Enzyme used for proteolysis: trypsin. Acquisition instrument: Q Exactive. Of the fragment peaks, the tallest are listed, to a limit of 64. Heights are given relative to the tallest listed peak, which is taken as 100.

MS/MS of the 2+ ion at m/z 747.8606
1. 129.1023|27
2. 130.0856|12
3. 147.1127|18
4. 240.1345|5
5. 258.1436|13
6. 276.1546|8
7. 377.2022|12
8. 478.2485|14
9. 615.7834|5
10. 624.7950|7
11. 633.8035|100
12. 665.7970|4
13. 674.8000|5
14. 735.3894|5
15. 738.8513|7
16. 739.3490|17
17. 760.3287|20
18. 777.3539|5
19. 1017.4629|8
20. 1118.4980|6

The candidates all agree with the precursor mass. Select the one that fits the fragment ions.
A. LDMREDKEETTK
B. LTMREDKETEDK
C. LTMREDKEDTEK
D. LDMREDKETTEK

The answer is D.

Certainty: 99%
Fragment annotation:
633.8035,y10++
129.1023,y1-H2O
760.3287,b6
147.1127,y1
739.3490,prec-NH3++
478.2485,y4
258.1436,y2-H2O
377.2022,y3
130.0856,y1-NH3
276.1546,y2
1017.4629,b8
624.7950,y10-H2O++
738.8513,prec-H2O++
1118.4980,b9
674.8000,b11++
735.3894,y6
665.7970,b11-H2O++